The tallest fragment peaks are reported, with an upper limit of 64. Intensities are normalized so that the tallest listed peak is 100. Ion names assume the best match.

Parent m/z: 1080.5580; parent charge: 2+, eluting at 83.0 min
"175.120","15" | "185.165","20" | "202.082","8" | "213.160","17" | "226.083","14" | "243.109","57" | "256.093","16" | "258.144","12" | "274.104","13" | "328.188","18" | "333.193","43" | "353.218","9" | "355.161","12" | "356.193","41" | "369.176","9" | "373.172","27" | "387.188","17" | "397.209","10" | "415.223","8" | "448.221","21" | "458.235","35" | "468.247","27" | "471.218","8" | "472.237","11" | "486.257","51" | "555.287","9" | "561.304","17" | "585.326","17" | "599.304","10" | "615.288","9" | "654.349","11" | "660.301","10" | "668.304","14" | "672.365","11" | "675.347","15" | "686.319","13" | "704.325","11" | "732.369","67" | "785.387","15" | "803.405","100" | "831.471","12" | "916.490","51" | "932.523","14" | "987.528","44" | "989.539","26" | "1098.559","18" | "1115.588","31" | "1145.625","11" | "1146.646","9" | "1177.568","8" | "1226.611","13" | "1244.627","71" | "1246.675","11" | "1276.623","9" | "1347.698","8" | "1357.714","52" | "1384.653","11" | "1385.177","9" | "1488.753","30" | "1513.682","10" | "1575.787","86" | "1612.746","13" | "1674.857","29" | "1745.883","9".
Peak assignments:
185.165 → a2
213.160 → b2
243.109 → internal-AGN
256.093 → internal-DSA-H2O
258.144 → internal-SAV
274.104 → internal-DSA
328.188 → b3
333.193 → y2
356.193 → internal-IAGN
373.172 → internal-VDSA
397.209 → b4-H2O
415.223 → b4
448.221 → y3
468.247 → b5-H2O
486.257 → b5
561.304 → y4
585.326 → b6
654.349 → b7-H2O
672.365 → b7
675.347 → y5
732.369 → y6
785.387 → b8-H2O
803.405 → b8
916.490 → b9
987.528 → y9
1098.559 → y10-NH3
1115.588 → y10
1226.611 → b12-H2O
1244.627 → b12
1357.714 → b13
1488.753 → y13
1575.787 → y14
1674.857 → y15
1745.883 → y16
Match: LVDSAVSMLEQAIAGNLDWK
Reliability: firm
Alternatives: none
PTMs: none
Precursor mass error: +3.8 ppm
Intensity explained: 75%
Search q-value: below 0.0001
Protein match: Fatty acid oxidation complex subunit alpha (fadB, Q7MZ92)
Location: 193-212
Measured neutral mass: 2159.101 Da
Residues whose order the peaks leave open: L1-V2, W19-K20

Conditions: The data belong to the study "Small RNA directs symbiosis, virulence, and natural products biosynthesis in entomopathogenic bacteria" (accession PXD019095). Derived from Photorhabdus laumondii. Proteins were proteolysed with trypsin. Which instrument? Q Exactive.